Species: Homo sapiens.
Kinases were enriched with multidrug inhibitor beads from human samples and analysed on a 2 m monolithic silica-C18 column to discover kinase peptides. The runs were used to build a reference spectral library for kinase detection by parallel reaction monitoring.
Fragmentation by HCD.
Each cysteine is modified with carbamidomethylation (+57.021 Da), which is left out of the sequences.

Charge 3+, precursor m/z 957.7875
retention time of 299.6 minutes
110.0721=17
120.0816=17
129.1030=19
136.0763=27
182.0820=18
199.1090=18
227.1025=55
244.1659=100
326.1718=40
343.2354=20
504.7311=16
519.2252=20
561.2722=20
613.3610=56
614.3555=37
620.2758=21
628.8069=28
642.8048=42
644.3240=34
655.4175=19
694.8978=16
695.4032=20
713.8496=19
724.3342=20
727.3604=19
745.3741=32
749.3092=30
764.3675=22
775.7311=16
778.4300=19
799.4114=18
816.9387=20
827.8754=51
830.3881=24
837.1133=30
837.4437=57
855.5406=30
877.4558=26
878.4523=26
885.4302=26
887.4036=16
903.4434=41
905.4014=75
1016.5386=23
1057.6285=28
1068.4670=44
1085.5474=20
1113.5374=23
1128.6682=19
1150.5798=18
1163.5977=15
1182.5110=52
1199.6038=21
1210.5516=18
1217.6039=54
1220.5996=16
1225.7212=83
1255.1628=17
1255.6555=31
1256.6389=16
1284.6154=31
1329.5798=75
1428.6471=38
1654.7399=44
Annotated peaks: 182.0820 [y1], 519.2252 [y4], 749.3092 [y6], 905.4014 [y8], 1068.4670 [y9], 1182.5110 [y10], 1329.5798 [y11], 1428.6471 [y12], 1654.7399 [y14], 827.8754 [y14++], 644.3240 [b6], 745.3741 [b7], 903.4434 [b9], 1217.6039 [b12], 727.3604 [b7-H2O], 885.4302 [b9-H2O], 1085.5474 [b11-H2O], 1199.6038 [b12-H2O], 199.1090 [internal-PE-CO], 227.1025 [internal-PE], 326.1718 [internal-PEV], 110.0721 [imm. H], 120.0816 [imm. F], 136.0763 [imm. Y]
Putative peptide: ATDKDITGTLSNPEVFNYGVETHEAY (prob. 99%)
Molecular formula: C126H187N31O46; Theoretical neutral mass: 2870.3246 Da; Precursor error: +5.6 ppm; Bond coverage: 12 of 25; Protein: Ribosyldihydronicotinamide dehydrogenase [quinone] (NQO2, P16083); Organism: Homo sapiens; Residues the ladder does not order: A1-I6, G8-T9, L10-N12, P13-E14, G19-V20, E21-T22, H23-A25